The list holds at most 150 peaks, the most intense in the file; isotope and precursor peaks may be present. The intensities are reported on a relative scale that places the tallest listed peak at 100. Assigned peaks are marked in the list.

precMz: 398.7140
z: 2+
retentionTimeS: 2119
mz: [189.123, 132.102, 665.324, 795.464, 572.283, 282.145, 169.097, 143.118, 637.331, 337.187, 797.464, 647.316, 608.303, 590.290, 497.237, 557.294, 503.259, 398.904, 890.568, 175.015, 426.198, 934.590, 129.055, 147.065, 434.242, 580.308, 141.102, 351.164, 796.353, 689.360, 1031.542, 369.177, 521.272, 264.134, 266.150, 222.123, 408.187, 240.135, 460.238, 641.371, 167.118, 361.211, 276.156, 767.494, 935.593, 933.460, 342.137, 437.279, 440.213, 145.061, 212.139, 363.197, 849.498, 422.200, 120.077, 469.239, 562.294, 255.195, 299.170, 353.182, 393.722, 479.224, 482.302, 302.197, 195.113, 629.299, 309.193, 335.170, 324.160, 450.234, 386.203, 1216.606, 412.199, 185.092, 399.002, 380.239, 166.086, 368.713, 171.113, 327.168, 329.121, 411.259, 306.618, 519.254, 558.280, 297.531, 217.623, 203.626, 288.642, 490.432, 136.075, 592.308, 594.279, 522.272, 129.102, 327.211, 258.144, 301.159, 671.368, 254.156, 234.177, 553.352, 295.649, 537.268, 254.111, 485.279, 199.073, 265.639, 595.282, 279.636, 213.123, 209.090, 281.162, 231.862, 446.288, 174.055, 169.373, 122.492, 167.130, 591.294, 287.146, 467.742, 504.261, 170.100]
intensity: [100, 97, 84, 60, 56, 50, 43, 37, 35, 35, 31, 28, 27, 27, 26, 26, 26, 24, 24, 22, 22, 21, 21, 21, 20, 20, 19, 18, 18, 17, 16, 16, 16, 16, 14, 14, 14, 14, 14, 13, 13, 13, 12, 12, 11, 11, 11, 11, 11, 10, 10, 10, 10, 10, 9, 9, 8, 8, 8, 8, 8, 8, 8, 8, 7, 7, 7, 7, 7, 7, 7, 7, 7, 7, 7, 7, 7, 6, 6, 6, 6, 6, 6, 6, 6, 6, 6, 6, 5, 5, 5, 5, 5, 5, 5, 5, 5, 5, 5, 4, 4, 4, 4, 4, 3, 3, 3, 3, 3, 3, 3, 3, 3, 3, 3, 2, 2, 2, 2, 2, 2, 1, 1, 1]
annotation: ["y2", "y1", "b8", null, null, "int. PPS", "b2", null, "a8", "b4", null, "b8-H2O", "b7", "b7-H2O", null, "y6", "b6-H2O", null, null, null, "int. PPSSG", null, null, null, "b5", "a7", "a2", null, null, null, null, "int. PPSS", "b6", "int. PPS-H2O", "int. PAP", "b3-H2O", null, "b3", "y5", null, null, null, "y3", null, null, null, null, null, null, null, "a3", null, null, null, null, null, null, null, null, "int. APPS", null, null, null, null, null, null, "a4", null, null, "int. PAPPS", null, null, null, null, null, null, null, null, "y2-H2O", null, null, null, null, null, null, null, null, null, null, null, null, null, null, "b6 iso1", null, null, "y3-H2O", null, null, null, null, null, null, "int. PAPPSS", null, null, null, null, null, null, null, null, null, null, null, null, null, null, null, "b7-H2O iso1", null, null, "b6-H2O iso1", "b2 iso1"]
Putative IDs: {"APAPPSSGL": "99%"}
Modified residues: none | Formula: C35H57N9O12 | Error: +1.0 ppm | Explained intensity: 48% | Cleavages seen: 7 of 8 | Protein: Protein transport protein Sec24C (SEC24C, P53992) | Protein positions: 150-158 | Precursor neutral mass: 795.413 Da | Order taken from the database: A1-P2

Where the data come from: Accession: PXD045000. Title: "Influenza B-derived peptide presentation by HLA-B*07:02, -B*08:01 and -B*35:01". This one is from Homo sapiens. Conditions of this sample: strain: C1R.B*07:02; material: B-lymphoblastoid cells; genotype: transfected with HLA-B*07:02; treatment: uninfected; extract: HLA class I peptides immunopurified with W6/32 antibody; fraction: pool 8. There was no protease digestion in this experiment. Data acquired on Q Exactive.